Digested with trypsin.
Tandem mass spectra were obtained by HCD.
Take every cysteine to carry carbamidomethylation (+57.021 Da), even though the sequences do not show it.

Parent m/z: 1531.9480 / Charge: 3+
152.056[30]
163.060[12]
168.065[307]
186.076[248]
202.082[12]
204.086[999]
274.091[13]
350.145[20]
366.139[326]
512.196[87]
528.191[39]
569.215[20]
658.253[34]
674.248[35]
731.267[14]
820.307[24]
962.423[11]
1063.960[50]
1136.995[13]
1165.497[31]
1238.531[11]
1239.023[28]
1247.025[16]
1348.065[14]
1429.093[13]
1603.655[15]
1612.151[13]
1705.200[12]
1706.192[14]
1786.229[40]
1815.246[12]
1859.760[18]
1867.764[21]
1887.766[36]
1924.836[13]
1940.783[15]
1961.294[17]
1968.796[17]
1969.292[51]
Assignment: unknown